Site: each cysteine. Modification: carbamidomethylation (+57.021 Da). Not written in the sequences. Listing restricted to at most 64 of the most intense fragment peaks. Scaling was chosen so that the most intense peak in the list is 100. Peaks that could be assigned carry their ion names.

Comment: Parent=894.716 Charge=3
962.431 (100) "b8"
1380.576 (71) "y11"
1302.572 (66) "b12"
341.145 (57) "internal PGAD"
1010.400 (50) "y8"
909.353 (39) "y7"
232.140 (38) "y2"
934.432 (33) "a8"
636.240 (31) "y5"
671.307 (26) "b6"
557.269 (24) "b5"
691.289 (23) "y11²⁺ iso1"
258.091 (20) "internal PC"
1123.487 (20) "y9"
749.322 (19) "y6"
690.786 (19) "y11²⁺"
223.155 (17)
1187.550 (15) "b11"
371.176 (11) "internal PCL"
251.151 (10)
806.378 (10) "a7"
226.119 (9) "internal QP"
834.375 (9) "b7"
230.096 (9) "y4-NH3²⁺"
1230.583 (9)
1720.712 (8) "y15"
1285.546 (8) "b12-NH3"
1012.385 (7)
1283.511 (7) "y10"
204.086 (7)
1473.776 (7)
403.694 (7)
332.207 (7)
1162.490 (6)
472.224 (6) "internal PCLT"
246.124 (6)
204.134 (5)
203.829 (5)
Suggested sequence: VREGDNYQPGADPCLTCICEDGR
Confidence: secure
PTMs: only the fixed ones
Share of listed intensity explained: 89%
Bonds covered: 13 of 22
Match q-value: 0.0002

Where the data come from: The analysed material came from Dreissena polymorpha. The protease used was trypsin. Note that the instrument was Q Exactive HF.